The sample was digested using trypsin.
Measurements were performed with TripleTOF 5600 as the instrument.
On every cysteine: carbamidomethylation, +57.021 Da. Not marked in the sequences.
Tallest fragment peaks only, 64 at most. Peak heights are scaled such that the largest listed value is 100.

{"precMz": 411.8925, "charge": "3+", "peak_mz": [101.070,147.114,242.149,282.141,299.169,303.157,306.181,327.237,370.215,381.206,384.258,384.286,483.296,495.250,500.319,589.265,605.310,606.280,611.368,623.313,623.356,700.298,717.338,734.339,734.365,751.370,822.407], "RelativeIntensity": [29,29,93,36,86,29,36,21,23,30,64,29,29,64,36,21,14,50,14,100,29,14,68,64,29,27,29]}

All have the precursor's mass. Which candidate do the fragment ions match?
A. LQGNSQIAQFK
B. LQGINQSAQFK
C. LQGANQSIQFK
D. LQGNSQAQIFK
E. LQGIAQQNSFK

E: LQGIAQQNSFK.

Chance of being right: 0.99
Annotated peaks: 623.313 [y5]; 242.149 [b2]; 299.169 [b3]; 495.250 [y4]; 734.339 [y6-NH3]; 606.280 [y5-NH3]; 282.141 [b3-NH3]; 381.206 [y3]; 483.296 [b5]; 101.070 [imm Q]; 147.114 [y1]; 303.157 [y5-H2O++]; 822.407 [y7]; 751.370 [y6]